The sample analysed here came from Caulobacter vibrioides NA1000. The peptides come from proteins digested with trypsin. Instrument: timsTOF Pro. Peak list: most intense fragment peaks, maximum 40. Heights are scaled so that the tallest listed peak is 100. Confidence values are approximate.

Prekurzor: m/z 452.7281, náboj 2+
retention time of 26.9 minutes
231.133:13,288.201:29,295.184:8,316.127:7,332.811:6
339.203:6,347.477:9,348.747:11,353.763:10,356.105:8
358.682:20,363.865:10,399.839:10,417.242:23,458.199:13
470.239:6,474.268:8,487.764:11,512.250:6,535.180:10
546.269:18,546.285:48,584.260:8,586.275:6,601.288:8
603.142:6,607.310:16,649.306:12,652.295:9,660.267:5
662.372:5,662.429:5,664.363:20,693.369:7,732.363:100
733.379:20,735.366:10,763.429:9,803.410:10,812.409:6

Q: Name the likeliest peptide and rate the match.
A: TAWEELR
Estimated confidence: 99%
Other candidates: none

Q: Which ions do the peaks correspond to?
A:
m/z 288.201: y2
m/z 417.242: y3
m/z 546.285: y4
m/z 732.363: y5

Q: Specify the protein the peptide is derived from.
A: Cytochrome c biogenesis ATP-binding export protein CcmA (ccmA, Q9A298), residues 94 to 100.

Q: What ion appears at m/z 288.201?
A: The peak at m/z 288.201 belongs to y2, i.e. the last 2 residues (LR), charge 1+.

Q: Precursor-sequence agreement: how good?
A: The m/z calculates to 452.7298, so the error is -3.7 ppm.

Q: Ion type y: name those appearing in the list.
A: y2, y3, y4 and y5.